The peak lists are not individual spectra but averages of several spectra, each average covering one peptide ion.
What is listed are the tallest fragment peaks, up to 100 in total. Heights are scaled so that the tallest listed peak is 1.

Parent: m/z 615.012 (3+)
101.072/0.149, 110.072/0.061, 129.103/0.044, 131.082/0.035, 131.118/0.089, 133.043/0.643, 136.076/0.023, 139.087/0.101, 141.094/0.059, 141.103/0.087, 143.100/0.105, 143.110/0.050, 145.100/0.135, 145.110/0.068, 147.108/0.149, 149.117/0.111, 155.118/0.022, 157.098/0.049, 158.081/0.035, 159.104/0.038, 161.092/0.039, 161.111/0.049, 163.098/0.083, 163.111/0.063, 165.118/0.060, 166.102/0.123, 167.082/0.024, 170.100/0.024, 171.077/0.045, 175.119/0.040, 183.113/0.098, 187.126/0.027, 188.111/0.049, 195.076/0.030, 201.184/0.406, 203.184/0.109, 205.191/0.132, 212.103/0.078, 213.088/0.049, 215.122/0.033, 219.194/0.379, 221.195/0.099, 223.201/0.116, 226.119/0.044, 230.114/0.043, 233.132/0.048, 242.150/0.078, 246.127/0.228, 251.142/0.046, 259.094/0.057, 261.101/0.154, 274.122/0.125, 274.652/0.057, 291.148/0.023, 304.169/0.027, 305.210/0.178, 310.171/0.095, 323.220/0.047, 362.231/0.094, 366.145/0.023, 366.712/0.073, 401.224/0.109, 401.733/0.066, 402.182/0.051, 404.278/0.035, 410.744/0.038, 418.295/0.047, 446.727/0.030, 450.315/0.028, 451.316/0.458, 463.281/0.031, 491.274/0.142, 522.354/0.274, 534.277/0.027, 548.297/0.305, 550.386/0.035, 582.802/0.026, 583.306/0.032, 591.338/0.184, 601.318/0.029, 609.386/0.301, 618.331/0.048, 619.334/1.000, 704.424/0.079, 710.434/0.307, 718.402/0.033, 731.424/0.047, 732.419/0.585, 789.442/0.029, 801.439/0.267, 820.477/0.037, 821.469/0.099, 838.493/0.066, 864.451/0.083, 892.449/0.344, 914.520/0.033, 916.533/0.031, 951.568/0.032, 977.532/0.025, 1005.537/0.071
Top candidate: (+304.21)-GEGAIC(+57.02)LQTSAK(+304.21), probability 99%
Calculated mass: 1842.0131 Da
Matched intensity: 51%
Cleavages seen: 11 of 11
Order not shown by the fragments: none
Interpreted peaks: 101.072 (immonium Q), 133.043 (immonium C(cam)), 242.150 (int(GAI)), 305.210 (whole tag), 362.231 (b1), 402.182 (int(C(+57.02)LQ)), 410.744 (y5-H2O++), 451.316 (y1), 463.281 (a2), 491.274 (b2), 522.354 (y2), 548.297 (b3), 591.338 (a4), 601.318 (b4-H2O), 609.386 (y3), 619.334 (b4), 704.424 (a5), 710.434 (y4), 732.419 (b5), 820.477 (y5-H2O), 821.469 (y5-NH3), 838.493 (y5), 864.451 (a6), 892.449 (b6), 951.568 (y6), 977.532 (a7), 1005.537 (b7)

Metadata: The analysed material came from Escherichia coli. Peptide fragmentation: HCD.